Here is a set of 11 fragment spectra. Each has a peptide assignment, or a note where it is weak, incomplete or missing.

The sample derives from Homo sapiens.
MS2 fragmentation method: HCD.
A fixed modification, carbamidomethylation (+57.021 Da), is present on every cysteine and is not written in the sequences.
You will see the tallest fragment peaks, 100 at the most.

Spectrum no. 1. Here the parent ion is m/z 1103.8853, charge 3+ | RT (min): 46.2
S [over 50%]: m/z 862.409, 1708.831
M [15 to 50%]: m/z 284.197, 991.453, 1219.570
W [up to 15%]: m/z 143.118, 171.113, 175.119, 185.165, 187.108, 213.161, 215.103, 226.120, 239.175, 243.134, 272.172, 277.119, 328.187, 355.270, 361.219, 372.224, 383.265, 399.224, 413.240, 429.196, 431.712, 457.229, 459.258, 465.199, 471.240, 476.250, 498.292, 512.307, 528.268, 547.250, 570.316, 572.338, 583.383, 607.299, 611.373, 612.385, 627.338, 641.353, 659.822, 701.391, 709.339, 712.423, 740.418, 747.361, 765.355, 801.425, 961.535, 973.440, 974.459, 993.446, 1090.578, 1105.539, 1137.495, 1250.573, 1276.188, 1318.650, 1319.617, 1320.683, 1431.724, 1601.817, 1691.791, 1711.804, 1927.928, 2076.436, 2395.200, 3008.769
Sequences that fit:
1) VYYNEASSHKYVPRAILVDLEPGTMDSVR - high
PTMs: none
Annotated peaks:
ion	m/z
y(1)	175.12
internal-LVD	328.19
y(3)	361.22
y(8) 2+	431.71
internal-VDLE	457.23
y(4)	476.25
y(12) 2+	659.82
y(7)	765.36
y(8)	862.41
y(9)-H2O	973.44
y(9)	991.45
y(11)	1219.57
y(12)	1318.65
y(13)	1431.72

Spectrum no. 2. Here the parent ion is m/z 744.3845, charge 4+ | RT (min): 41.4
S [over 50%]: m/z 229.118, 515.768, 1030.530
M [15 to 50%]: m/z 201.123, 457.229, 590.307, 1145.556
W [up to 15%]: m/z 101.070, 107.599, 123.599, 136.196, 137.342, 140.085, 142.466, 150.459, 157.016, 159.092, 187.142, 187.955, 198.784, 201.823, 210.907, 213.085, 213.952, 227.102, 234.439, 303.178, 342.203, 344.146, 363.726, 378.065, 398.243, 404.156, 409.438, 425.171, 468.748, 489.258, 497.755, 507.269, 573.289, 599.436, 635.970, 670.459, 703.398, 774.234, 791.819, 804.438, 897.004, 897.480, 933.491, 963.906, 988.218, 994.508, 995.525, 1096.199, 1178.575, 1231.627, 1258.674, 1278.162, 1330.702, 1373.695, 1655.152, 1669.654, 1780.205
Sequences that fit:
1) (ac)-TLTDEEINRFARLDIDPETITWQR - high
PTMs: acetylation on the N-terminus
Annotated peaks:
ion	m/z
imm(Q)	101.07
imm(W)	159.09
internal-LD-CO	201.12
internal-DP	213.09
internal-PE	227.10
internal-LD	229.12
y(2)	303.18
internal-LDI	342.20
internal-DID	344.15
internal-LDID	457.23
y(3)	489.26
y(8) 2+	515.77
y(9) 2+	573.29
y(4)	590.31
y(5)	703.40
y(6)	804.44
y(7)	933.49
y(8)	1030.53
y(9)	1145.56
y(11)	1373.70

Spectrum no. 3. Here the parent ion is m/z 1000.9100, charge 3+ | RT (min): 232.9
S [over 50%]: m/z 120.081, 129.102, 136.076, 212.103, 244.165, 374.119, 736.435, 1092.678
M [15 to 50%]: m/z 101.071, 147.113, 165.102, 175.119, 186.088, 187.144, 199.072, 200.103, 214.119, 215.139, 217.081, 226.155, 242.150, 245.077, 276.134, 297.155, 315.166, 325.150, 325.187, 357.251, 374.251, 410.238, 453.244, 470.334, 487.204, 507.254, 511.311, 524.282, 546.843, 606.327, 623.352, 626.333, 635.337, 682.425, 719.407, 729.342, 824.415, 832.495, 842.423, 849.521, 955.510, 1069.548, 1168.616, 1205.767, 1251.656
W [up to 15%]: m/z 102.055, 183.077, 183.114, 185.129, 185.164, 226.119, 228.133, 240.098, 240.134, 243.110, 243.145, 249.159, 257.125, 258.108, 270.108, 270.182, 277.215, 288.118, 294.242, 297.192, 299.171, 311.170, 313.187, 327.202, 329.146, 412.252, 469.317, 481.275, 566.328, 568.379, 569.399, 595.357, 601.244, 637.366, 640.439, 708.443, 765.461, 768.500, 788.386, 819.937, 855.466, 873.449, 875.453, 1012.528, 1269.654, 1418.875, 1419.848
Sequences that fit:
1) DEELNKLLGGVTIAQGGVLPNIQAVLLPK isolated at M+1 - high
PTMs: none
Annotated peaks:
ion	m/z
imm(Q)	101.07
imm(E)	102.06
y(1)-H2O	129.10
y(1)	147.11
internal-GGV	214.12
a(2)	217.08
y(2)-H2O	226.16
internal-LGG	228.13
internal-QGG	243.11
y(2)	244.17
b(2)	245.08
internal-AQG	257.13
internal-GVL	270.18
internal-QAV	299.17
internal-IAQ	313.19
internal-GGVT	315.17
internal-LPN	325.19
internal-LGGV	327.20
y(3)	357.25
b(3)	374.12
internal-IQAV	412.25
internal-PNIQ	453.24
y(4)	470.33
b(4)	487.20
internal-PNIQA	524.28
y(10) 2+	546.84
y(5)	569.40
b(5)	601.24
internal-PNIQAV	623.35
b(12)-H2O 2+	626.33
b(12) 2+	635.34
y(6)	640.44
b(6)	729.34
y(15)-NH3 2+	765.46
y(7)	768.50
b(16) 2+	819.94
b(7)-H2O	824.42
b(7)	842.42
b(8)	955.51
b(9)	1012.53
b(10)	1069.55
y(10)	1092.68
b(11)	1168.62
y(11)	1205.77
b(12)-H2O	1251.66
y(14)	1418.88

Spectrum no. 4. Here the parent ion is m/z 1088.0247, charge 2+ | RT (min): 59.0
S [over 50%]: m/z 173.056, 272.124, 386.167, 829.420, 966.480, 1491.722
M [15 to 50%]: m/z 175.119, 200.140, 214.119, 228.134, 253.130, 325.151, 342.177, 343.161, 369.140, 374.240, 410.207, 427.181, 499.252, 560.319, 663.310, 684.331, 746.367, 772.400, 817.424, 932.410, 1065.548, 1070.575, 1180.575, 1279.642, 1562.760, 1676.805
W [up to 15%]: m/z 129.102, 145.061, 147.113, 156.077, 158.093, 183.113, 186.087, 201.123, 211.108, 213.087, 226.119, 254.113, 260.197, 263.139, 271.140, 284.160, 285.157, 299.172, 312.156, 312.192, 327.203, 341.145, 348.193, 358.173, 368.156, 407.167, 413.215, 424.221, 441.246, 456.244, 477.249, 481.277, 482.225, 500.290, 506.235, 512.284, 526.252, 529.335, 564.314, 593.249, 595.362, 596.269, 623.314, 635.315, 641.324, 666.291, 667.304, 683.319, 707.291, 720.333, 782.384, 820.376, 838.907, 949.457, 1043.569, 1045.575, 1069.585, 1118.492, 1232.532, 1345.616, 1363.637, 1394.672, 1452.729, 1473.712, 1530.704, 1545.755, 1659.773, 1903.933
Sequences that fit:
1) (carb)-EVNLNAPDVDVHGPDWNLK - very high
PTMs: carbamylation on the N-terminus
Annotated peaks:
ion	m/z
y(1)-H2O	129.10
a(1)	145.06
y(1)	147.11
internal-NA-CO	158.09
b(1)	173.06
internal-NA	186.09
internal-NL-CO	200.14
internal-PD	213.09
internal-VN	214.12
internal-NL	228.13
b(2)-H2O	254.11
y(2)	260.20
b(2)	272.12
internal-LNA	299.17
internal-PDV	312.16
internal-VNL	327.20
internal-NLN	342.18
a(3)	358.17
b(3)-H2O	368.16
b(3)-NH3	369.14
y(3)	374.24
b(3)	386.17
internal-HGPD	407.17
internal-NLNA	413.22
internal-PDVD	427.18
internal-VNLN	441.25
b(4)-NH3	482.23
b(4)	499.25
internal-PDVDV	526.25
y(4)	560.32
b(5)-NH3	596.27
internal-PDVDVH	663.31
b(6)-NH3	667.30
b(6)	684.33
y(13) 2+	746.37
y(6)	772.40
y(7)	829.42
y(15) 2+	838.91
y(8)-NH3	949.46
y(8)	966.48
y(9)	1065.55
y(10)	1180.58
y(11)	1279.64
y(12)	1394.67
y(13)-H2O	1473.71
y(13)	1491.72
y(14)	1562.76
y(15)-NH3	1659.77
y(15)	1676.81
y(17)	1903.93

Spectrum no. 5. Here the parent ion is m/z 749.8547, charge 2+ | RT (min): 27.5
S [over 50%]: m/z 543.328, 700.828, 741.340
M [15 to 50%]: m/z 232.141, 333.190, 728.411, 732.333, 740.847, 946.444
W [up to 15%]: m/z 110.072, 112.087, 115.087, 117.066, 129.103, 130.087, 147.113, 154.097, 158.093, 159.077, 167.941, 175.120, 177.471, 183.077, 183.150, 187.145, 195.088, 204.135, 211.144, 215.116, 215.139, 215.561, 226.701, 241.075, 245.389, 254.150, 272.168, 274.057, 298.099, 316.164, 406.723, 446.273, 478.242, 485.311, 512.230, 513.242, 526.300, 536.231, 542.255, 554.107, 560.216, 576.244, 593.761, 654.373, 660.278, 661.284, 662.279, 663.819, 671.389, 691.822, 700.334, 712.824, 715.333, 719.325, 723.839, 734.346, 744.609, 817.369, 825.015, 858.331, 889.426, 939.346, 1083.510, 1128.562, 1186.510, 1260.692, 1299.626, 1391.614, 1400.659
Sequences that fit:
1) (ac)-TLCHGCGQPITGR - very high
PTMs: acetylation on the N-terminus
Annotated peaks:
ion	m/z
imm(H)	110.07
imm(R-NH3)	112.09
y(1)-NH3	158.09
internal-TG	159.08
y(1)	175.12
internal-PI-CO	183.15
internal-IT-CO	187.15
internal-HG	195.09
internal-PI	211.14
y(2)-NH3	215.12
internal-IT	215.14
y(2)	232.14
internal-CH	298.10
y(3)-NH3	316.16
y(3)	333.19
y(4)	446.27
y(5)-NH3	526.30
b(4)-H2O	536.23
y(5)	543.33
y(6)	671.39
y(7)	728.41
precursor-H2O 2+	740.85
precursor-NH3 2+	741.34
b(8)-NH3	939.35

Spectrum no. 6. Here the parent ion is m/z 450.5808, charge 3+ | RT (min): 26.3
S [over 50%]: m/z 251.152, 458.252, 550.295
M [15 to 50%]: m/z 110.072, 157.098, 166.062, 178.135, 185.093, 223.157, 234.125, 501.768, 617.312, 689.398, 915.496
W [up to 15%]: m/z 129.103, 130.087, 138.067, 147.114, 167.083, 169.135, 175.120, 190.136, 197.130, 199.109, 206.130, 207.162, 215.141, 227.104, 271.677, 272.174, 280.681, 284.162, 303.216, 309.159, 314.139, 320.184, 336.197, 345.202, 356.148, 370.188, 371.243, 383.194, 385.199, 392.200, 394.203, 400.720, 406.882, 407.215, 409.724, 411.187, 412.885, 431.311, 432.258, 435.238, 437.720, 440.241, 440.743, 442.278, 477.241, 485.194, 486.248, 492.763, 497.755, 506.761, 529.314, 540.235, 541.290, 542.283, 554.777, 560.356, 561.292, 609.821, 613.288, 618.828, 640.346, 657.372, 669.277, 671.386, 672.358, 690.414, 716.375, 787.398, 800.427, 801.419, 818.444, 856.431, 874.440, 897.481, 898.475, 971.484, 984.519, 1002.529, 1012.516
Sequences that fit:
1) LHPSPEEEKRK - very high
PTMs: none
Annotated peaks:
ion	m/z
imm(H)	110.07
y(1)-H2O	129.10
y(1)-NH3	130.09
y(1)	147.11
internal-PS-CO	157.10
internal-PS-H2O	167.08
internal-PS	185.09
internal-PE-CO	199.11
a(2)	223.16
internal-PE	227.10
b(2)	251.15
y(4)-H2O 2+	271.68
y(4) 2+	280.68
y(2)	303.22
internal-SPE	314.14
y(5)-H2O 2+	336.20
y(5) 2+	345.20
internal-PEE	356.15
y(6)-H2O 2+	400.72
y(6) 2+	409.72
internal-PSPE	411.19
y(10) 3+	412.89
y(3)	431.31
b(4)	435.24
y(7) 2+	458.25
internal-PEEE	485.19
y(8)-H2O 2+	492.76
y(8) 2+	501.77
internal-PSPEE	540.24
y(9)-H2O 2+	541.29
y(9) 2+	550.30
y(4)	560.36
y(10)-H2O 2+	609.82
internal-PEEEK	613.29
y(10) 2+	618.83
internal-PSPEEE	669.28
y(5)-H2O	671.39
y(5)	689.40
y(6)-H2O	800.43
y(6)-NH3	801.42
y(6)	818.44
y(7)-H2O	897.48
y(7)-NH3	898.48
y(7)	915.50
y(8)-H2O	984.52
y(8)	1002.53

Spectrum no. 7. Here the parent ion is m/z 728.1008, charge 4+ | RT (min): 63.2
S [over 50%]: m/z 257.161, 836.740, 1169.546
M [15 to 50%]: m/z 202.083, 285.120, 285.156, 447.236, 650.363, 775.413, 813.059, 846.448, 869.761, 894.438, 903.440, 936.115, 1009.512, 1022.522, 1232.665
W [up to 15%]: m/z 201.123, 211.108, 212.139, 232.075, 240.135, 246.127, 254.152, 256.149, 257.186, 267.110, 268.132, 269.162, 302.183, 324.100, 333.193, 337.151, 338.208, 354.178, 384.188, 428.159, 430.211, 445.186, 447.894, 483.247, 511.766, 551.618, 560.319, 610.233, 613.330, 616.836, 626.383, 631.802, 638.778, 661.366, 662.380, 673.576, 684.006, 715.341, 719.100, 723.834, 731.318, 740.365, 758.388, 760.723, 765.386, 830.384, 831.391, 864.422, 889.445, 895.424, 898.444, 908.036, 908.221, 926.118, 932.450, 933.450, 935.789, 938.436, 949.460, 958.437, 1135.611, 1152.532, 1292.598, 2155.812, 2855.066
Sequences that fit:
1) NSTVACIDRN(deam)GLQSCPIKEDSFLQR - high
PTMs: deamidation on N10
Annotated peaks:
ion	m/z
b(2)	202.08
b(3)-H2O	285.12
b(4)-H2O	384.19
y(8) 2+	511.77
y(10) 2+	616.84
y(5)	650.36
precursor-NH3 4+	723.83
y(12) 2+	740.37
y(6)	765.39
y(20) 3+	813.06
y(21) 3+	836.74
y(15) 2+	889.45
y(7)	894.44
y(23) 3+	903.44
y(24) 3+	932.45
y(16)-NH3 2+	938.44
y(8)	1022.52
y(9)	1135.61
y(10)	1232.67

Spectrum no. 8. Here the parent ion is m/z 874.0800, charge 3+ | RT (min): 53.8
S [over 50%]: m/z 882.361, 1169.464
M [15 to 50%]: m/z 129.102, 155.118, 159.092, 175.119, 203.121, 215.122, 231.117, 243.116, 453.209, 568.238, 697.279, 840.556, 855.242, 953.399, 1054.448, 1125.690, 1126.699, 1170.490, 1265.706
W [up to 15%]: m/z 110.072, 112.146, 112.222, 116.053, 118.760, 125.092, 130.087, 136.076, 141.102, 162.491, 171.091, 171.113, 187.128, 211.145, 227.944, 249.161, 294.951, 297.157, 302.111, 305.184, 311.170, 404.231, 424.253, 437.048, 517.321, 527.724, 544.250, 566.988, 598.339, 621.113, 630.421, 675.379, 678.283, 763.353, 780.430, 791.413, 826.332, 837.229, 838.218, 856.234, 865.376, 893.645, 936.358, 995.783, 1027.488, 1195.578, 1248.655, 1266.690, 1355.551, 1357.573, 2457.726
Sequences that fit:
1) (ac)-VMVDGKPVNLGLWDTAGQEDYDR - high
2) VMVDGK(ac)PVNLGLWDTAGQEDYDR - very low
PTMs: acetylation on the N-terminus
Annotated peaks under the best match:
ion	m/z
imm(Y)	136.08
imm(W)	159.09
internal-LG	171.11
y(1)	175.12
internal-MV-CO	203.12
internal-MV	231.12
internal-PVN	311.17
y(3)	453.21
y(9) 2+	527.72
b(5)	544.25
y(4)	568.24
y(11) 2+	678.28
y(5)	697.28
y(7)	882.36
y(8)	953.40
y(9)	1054.45
y(10)	1169.46
b(12)-NH3	1248.66
b(12)	1265.71
y(11)	1355.55

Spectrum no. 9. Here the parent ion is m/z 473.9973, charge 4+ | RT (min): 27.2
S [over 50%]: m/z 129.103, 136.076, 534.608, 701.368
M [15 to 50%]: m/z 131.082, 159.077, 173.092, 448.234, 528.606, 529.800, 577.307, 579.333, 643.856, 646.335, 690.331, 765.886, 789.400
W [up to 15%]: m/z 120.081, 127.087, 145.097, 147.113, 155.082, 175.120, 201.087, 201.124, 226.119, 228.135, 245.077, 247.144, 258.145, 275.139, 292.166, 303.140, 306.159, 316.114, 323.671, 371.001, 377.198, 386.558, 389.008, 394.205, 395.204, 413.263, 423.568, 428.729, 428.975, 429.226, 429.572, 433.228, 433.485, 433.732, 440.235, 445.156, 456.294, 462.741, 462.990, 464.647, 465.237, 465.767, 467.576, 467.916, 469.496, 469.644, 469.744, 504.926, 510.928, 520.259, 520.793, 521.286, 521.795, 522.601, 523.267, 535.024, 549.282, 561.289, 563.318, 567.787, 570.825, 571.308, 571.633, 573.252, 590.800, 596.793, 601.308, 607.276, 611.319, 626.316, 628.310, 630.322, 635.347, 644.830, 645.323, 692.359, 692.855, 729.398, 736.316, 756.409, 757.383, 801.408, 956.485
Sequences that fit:
1) YKAEDEVQREKIAAKN(deam) - high
PTMs: deamidation on N16
Annotated peaks:
ion	m/z
imm(Y)	136.08
b(2)-NH3	275.14
b(2)	292.17
internal-AED	316.11
y(10) 3+	386.56
y(11) 3+	429.57
y(15) 4+	433.23
internal-AEDE	445.16
y(8) 2+	465.77
y(12) 3+	467.92
precursor-H2O 4+	469.50
precursor-NH3 4+	469.74
y(13) 3+	510.93
y(9)-H2O 2+	520.79
y(9)-NH3 2+	521.29
y(9) 2+	529.80
y(14) 3+	534.61
y(10)-NH3 2+	570.83
y(15) 3+	577.31
y(10) 2+	579.33
b(5)	607.28
y(11)-NH3 2+	635.35
y(11) 2+	643.86
y(12)-H2O 2+	692.36
y(12)-NH3 2+	692.86
y(12) 2+	701.37
b(6)	736.32
y(13)-NH3 2+	757.38
y(13) 2+	765.89
y(14) 2+	801.41

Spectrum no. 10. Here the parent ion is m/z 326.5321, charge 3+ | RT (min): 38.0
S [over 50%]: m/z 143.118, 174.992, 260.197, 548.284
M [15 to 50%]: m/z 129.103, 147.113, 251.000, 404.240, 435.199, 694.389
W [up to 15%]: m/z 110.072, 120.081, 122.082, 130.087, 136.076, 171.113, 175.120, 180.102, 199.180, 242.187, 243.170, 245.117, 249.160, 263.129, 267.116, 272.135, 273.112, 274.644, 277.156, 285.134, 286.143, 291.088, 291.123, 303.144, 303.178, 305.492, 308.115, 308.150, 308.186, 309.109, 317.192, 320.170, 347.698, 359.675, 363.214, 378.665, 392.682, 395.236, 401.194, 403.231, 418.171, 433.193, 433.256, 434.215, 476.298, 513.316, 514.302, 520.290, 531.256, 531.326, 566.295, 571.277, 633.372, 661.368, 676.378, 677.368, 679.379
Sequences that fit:
1) GIIYRDLK - moderate
2) GIIYRDIK - very low
Annotated peaks under the best match:
ion	m/z
y(1)-H2O	129.10
y(1)-NH3	130.09
imm(Y)	136.08
a(2)	143.12
y(1)	147.11
b(2)	171.11
y(2)-H2O	242.19
y(2)-NH3	243.17
internal-IY-CO	249.16
y(2)	260.20
internal-RD	272.14
internal-IY	277.16
internal-YR	320.17
y(5) 2+	347.70
y(6)-H2O 2+	395.24
y(6) 2+	404.24
internal-IYR	433.26
internal-YRD	435.20
y(4)-H2O	513.32
y(4)-NH3	514.30
y(4)	531.33
internal-IYRD	548.28
y(5)-H2O	676.38
y(5)-NH3	677.37
y(5)	694.39

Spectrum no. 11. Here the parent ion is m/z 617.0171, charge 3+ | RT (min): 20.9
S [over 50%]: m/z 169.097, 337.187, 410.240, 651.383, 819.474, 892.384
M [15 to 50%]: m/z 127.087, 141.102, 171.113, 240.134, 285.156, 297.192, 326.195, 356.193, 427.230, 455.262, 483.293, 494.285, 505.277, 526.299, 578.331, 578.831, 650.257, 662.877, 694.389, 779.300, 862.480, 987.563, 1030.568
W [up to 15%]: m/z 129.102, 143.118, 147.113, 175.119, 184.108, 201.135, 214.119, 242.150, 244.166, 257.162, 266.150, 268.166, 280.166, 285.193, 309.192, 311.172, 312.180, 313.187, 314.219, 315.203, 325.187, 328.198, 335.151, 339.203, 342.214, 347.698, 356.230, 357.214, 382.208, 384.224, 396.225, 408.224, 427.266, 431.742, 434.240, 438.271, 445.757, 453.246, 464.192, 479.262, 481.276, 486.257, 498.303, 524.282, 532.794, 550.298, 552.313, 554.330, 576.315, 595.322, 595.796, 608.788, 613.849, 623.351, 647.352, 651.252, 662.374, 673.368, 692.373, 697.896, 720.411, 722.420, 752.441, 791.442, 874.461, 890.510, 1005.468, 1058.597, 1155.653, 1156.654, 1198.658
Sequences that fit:
1) VAAAAAAPAPAPAPAPAPAPAK - very high
PTMs: none
Annotated peaks:
ion	m/z
y(1)-H2O	129.10
internal-AP-CO	141.10
a(2)	143.12
y(1)	147.11
internal-AP	169.10
b(2)	171.11
internal-AAA	214.12
internal-AAP	240.13
b(3)	242.15
internal-PAP	266.15
internal-AAAA	285.16
a(4)	285.19
y(3)-H2O	297.19
internal-AAAP	311.17
b(4)	313.19
y(3)	315.20
y(7) 2+	326.20
internal-APAP	337.19
a(5)	356.23
b(5)	384.22
y(9) 2+	410.24
a(6)	427.27
internal-PAPAP	434.24
y(10) 2+	445.76
b(6)	455.26
y(5)	483.29
y(11) 2+	494.29
a(7)	498.30
internal-PAPAPA	505.28
b(7)	526.30
y(6)	554.33
y(13) 2+	578.33
y(13) 2+ isotope	578.83
y(14) 2+	613.85
b(8)	623.35
y(7)	651.38
y(15) 2+	662.37
y(15) 2+ isotope	662.88
b(9)	694.39
y(16) 2+	697.90
y(8)	722.42
b(10)	791.44
y(9)	819.47
b(11)	862.48
y(10)	890.51
y(11)	987.56
b(13)	1030.57
y(12)	1058.60
y(13)	1155.65
y(13) isotope	1156.65
b(15)	1198.66